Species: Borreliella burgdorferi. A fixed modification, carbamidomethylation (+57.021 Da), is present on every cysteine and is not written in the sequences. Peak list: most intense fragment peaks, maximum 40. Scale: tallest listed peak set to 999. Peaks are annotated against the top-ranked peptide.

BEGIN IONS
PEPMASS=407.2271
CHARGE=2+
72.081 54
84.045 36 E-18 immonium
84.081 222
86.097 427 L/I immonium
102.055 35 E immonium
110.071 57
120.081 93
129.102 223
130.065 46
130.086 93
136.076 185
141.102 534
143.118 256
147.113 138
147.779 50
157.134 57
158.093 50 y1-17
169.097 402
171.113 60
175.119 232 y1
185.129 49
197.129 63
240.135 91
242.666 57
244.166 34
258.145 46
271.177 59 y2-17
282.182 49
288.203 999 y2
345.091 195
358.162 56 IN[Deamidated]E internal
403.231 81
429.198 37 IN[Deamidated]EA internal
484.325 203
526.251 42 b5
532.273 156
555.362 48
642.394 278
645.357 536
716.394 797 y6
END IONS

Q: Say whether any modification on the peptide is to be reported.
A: Yes, the peptide is modified: deamidation on N3.

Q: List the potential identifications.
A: PIN[Deamidated]EAIR
ID confidence: 99%

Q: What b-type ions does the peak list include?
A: b5.

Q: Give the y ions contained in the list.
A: y1, y2 and y6.

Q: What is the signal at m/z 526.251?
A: The signal at m/z 526.251 is annotated b5: the first 5 residues (PINEA), charge 1+.

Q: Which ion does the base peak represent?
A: The signal at m/z 288.203 corresponds to y2, namely the last 2 residues (IR), charge 1+.